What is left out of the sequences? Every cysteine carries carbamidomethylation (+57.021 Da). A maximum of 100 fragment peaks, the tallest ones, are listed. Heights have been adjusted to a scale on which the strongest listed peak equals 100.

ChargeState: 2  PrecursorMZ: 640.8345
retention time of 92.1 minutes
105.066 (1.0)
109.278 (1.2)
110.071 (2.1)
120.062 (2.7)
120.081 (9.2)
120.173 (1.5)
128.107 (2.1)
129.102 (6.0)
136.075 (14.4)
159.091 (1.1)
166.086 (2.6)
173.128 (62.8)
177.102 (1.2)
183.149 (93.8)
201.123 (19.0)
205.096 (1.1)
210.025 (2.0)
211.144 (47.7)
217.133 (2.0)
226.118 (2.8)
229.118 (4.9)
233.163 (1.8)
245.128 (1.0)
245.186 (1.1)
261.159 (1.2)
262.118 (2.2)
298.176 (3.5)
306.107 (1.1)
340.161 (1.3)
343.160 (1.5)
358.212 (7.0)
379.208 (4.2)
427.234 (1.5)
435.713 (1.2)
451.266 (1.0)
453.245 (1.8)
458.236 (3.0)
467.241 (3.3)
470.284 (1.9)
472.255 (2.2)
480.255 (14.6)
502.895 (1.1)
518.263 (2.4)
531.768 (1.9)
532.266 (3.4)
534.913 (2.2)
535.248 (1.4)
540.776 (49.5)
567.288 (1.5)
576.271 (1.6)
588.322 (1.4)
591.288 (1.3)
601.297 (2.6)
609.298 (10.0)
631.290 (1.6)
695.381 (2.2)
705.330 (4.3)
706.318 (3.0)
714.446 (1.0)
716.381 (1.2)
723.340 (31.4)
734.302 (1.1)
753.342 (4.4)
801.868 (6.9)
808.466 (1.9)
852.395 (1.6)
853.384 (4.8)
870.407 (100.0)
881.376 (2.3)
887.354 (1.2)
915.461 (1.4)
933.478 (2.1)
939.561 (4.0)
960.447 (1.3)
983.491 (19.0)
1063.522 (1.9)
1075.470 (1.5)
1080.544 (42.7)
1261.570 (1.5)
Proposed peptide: SIPIFNETGRF [confident]
Modifications: none; Calculated mass: 1279.6561 Da; Share of listed intensity explained: 83%; Cleavages seen: 8 of 10; Order not fixed by the main ion series: S1-I2, G9-R10
Fragment ions: [(870.407, "y7+"), (183.149, "internal IP-CO"), (173.128, "a2+"), (540.776, "y9++"), (211.144, "internal IP"), (1080.544, "y9+"), (723.340, "y6+"), (201.123, "b2+"), (983.491, "y8+"), (480.255, "y4+"), (609.298, "y5+"), (120.081, "immonium F"), (358.212, "internal PIF"), (853.384, "y7-NH3+"), (705.330, "y6-H2O+"), (379.208, "y3+"), (298.176, "b3+"), (532.266, "y9-NH3++"), (706.318, "y6-NH3+"), (166.086, "y1+"), (601.297, "internal PIFNE"), (472.255, "internal PIFN"), (262.118, "internal FN"), (531.768, "y9-H2O++"), (1063.522, "y9-NH3+"), (233.163, "internal IF-CO"), (852.395, "y7-H2O+"), (591.288, "y5-H2O+"), (261.159, "internal IF")]

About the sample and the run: The material is from Homo sapiens. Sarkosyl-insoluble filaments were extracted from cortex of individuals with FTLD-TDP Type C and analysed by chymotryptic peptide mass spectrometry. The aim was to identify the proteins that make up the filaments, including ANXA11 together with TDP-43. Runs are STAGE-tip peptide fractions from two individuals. The sample: material: prefrontal cortex, sarkosyl-insoluble filament extract; clinical group: FTLD-TDP type C; extract: sarkosyl-insoluble, chymotrypsin digest; fraction: 1. Digestion was done with chymotrypsin. Instrument used: Q Exactive Plus. Fragmentation used: HCD.